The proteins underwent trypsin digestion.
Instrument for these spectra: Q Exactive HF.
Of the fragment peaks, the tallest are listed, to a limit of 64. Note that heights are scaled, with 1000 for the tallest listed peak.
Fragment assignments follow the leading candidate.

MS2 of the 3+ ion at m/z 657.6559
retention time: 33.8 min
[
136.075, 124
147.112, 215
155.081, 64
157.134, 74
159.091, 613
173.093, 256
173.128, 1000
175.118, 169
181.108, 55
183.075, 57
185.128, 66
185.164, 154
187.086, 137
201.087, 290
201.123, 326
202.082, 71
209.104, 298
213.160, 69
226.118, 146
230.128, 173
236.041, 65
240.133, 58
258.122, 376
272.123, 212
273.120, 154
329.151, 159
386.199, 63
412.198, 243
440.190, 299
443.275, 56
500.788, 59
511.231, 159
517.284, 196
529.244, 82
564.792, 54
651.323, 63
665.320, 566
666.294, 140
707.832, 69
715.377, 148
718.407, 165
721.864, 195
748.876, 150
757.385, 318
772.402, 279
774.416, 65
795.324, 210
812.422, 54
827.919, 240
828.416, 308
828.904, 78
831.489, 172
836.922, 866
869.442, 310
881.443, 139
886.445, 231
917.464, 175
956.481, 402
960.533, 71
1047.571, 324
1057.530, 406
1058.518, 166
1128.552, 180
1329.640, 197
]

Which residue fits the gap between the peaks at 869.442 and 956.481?
Measured gap 87.039 versus residue mass 87.032: a match to serine (S).

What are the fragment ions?
147.112 y1 +K | 812.422 y7 | 869.442 y8 +G | 956.481 y9 +S | 1057.530 y10 +T | 1128.552 y11 +A | 564.792 y11^2 | 1329.640 y13 +SN | 665.320 y13^2 | 721.864 y14^2 +I | 757.385 y15^2 +A | 201.087 b2 +EA | 272.123 b3 +A | 529.244 b5 +WA | 748.876 y15-NH3^2 | 183.075 b2-H2O | 440.190 b4-H2O | 511.231 b5-H2O | 173.093 a2 | 202.082 int. SGG | 273.120 int. SNA | 386.199 int. AISN | 159.091 imm. W

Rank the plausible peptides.
EAAWAISNATSGGTHEQIK
Reliability: almost certain

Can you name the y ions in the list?
y1, y7, y8, y9, y10, y11, y13, y14 and y15.

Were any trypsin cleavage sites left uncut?
No.

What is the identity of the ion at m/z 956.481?
The ion at m/z 956.481 is y9, corresponding to the last 9 residues (SGGTHEQIK), charge 1+.